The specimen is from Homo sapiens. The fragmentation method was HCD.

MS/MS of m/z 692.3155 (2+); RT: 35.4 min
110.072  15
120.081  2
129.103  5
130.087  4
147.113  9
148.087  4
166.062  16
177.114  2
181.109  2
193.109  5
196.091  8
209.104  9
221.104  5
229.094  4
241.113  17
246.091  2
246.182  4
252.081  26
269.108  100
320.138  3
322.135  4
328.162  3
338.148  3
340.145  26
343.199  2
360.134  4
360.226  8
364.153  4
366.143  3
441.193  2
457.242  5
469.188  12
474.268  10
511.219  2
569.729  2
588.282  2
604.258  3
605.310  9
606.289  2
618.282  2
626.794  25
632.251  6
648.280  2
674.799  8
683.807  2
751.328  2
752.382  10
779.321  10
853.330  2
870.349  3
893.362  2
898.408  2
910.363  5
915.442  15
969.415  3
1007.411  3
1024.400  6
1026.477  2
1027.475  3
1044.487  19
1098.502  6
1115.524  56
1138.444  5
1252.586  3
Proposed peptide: MHAEYFMNNVK - confident, 99%
Modifications: none
Elemental formula: C61H90N16O17S2
Precursor error: +3.8 ppm
Matched intensity: 83%
Bonds covered: 10 of 10
Source protein: Kelch-like protein 10 (KLHL10, Q6JEL2)
Precursor neutral mass: 1382.616 Da
Order not shown by the fragments: none
Peak labels: imm. H (110.072) | imm. F (120.081) | y1-H2O (129.103) | y1-NH3 (130.087) | y1 (147.113) | int(HA-CO) (181.109) | int(HA) (209.104) | int(NN) (229.094) | a2 (241.113) | int(MN) (246.091) | y2 (246.182) | b2 (269.108) | int(HAE-H2O) (320.138) | b3-H2O (322.135) | int(NNV) (328.162) | int(HAE) (338.148) | b3 (340.145) | y3-NH3 (343.199) | int(MNN) (360.134) | y3 (360.226) | int(AEY) (364.153) | a4 (441.193) | y4-NH3 (457.242) | b4 (469.188) | y4 (474.268) | int(AEYF) (511.219) | b9 2+ (569.729) | y5-NH3 (588.282) | a5 (604.258) | y5 (605.310) | y10-NH3 2+ (618.282) | y10 2+ (626.794) | b5 (632.251) | precursor-NH3 2+ (683.807) | a6 (751.328) | y6 (752.382) | b6 (779.321) | y7-NH3 (898.408) | b7 (910.363) | y7 (915.442) | b8 (1024.400) | y8-H2O (1026.477) | y8-H2O isotope (1027.475) | y8 (1044.487) | y9-NH3 (1098.502) | y9 (1115.524) | b9 (1138.444) | y10 (1252.586)